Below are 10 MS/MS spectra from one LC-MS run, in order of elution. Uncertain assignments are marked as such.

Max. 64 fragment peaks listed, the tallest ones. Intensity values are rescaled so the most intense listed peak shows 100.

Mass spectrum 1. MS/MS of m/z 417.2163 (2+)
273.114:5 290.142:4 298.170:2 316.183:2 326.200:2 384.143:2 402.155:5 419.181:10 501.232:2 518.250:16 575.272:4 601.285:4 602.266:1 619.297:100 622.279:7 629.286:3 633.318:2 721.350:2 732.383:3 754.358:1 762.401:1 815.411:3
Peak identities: y2 (290.142) | y3 (419.181) | y4 (518.250) | y5 (619.297) | y6 (732.383) | b3 (316.183) | y2-NH3 (273.114) | y3-NH3 (402.155) | y5-H2O (601.285) | y5-NH3 (602.266) | b3-H2O (298.170)
First choice: TITVEDR (prob. 95%)

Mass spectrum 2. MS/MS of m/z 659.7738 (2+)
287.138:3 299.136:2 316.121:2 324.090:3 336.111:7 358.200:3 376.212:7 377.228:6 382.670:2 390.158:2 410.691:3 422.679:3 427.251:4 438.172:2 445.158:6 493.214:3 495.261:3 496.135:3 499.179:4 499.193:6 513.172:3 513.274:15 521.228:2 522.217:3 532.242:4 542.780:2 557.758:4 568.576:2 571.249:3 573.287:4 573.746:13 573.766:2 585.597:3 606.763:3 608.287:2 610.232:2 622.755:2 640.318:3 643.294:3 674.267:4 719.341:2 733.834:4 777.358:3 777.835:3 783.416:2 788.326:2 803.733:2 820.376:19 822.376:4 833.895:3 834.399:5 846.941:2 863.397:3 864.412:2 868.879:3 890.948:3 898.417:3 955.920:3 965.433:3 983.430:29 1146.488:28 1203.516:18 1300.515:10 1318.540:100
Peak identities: y4 (376.212) | y5 (513.274) | y7 (820.376) | y7^2 (410.691) | y8 (983.430) | y9 (1146.488) | y9^2 (573.746) | y10 (1203.516) | b3 (336.111) | b4 (499.179) | y4-H2O (358.200) | y5-H2O (495.261) | y8-H2O (965.433) | precursor (1318.540)
First choice: DGYYC(cam)FHAGTK (prob. 95%)

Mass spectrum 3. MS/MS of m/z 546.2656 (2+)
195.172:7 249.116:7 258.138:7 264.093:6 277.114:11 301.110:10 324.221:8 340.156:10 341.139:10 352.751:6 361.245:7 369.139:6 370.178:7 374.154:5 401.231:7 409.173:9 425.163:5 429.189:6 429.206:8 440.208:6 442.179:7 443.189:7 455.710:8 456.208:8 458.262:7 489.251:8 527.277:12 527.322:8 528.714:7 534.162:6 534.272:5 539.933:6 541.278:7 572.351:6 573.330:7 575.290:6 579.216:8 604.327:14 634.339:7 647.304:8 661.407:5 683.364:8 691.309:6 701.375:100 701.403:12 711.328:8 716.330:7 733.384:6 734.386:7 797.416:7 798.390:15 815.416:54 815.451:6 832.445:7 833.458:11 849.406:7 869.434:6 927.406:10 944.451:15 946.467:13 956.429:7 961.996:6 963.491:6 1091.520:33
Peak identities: y3 (361.245) | y5 (604.327) | y6 (701.375) | y7 (815.416) | y8 (944.451) | b2 (277.114) | y4-H2O (458.262) | y6-H2O (683.364) | y7-H2O (797.416) | y7-NH3 (798.390) | b8-H2O (927.406) | a2 (249.116) | precursor (1091.520) | NPQ internal (340.156) | ENP internal (341.139)
First choice: FENPQDTLK (prob. 90%)

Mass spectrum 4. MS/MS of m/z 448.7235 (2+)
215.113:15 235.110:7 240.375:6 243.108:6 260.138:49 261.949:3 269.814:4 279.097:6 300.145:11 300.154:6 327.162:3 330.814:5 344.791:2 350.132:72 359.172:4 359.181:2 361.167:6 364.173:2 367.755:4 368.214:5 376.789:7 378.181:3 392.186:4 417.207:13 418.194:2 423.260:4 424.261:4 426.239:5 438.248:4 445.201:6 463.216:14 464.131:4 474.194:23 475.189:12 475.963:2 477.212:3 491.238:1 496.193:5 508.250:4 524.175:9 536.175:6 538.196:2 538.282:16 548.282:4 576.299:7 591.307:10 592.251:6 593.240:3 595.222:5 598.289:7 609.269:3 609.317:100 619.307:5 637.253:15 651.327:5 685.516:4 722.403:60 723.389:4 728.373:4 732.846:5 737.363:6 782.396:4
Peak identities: no ion series assigned
First choice: not identified

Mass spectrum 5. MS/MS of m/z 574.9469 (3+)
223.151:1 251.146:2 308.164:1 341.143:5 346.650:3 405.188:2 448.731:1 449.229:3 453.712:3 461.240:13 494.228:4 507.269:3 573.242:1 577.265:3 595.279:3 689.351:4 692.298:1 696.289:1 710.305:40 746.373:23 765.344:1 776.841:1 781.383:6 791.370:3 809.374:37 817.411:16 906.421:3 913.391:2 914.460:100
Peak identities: no ion series assigned
First choice: not identified

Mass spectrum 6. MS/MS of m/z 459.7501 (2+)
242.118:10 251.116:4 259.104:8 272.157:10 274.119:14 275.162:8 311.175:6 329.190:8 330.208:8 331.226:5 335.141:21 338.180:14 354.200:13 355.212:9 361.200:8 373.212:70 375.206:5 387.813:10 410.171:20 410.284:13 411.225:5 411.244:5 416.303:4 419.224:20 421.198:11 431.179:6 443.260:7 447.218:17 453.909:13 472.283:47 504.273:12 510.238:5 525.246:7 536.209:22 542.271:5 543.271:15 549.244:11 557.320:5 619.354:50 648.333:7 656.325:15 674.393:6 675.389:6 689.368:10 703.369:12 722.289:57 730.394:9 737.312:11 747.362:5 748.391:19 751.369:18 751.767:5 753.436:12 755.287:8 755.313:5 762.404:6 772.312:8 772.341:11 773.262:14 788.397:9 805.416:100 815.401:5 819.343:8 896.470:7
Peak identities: y3 (373.212) | y4 (472.283) | y5 (619.354) | y6 (748.391) | y7 (805.416) | b4 (447.218) | y3-H2O (355.212) | y6-H2O (730.394) | y7-NH3 (788.397) | a3 (272.157) | a4 (419.224)
First choice: LGEFVPTR (prob. 90%)

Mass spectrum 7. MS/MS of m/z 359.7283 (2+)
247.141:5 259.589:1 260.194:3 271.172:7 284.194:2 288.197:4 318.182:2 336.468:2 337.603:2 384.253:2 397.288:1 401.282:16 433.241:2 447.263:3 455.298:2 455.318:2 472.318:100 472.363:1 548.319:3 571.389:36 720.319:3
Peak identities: y3 (288.197) | y4 (401.282) | y6 (571.389) | b3 (318.182)
First choice: FAVIGVL (prob. 30%)

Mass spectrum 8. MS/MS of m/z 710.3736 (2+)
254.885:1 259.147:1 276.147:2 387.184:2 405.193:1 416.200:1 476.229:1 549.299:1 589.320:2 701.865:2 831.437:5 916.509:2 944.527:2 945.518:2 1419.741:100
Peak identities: b4 (476.229) | b5 (589.320) | b7 (831.437) | b8 (944.527) | precursor-NH3^2 (701.865)
First choice: ATRM(ox)LEIIEEAK (prob. 80%)

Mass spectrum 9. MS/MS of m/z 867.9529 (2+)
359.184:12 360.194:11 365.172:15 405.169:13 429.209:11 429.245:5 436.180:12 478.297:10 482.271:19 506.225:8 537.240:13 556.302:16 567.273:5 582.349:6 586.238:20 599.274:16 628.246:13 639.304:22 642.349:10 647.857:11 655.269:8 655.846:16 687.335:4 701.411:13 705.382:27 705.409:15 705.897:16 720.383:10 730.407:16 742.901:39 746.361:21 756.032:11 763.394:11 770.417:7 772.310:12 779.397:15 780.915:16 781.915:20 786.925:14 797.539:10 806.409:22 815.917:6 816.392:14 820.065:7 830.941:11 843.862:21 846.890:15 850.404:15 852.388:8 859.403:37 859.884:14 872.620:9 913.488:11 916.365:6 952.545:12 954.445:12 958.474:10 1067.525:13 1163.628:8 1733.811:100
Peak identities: no ion series assigned
First choice: unknown

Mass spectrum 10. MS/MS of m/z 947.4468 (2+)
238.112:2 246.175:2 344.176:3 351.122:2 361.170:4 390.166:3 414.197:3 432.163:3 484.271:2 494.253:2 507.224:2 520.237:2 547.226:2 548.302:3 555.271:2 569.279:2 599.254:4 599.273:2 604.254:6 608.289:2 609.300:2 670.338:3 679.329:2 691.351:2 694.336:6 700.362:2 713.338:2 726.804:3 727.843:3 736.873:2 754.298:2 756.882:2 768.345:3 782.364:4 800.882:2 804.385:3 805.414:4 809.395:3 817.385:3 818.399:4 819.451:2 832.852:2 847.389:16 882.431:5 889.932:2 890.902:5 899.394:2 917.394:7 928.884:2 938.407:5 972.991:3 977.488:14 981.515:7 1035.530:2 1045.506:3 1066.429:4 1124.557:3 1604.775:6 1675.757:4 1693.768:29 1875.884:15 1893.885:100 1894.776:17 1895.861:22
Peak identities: no ion series assigned
First choice: no confident match

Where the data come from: Protease for the digest: trypsin.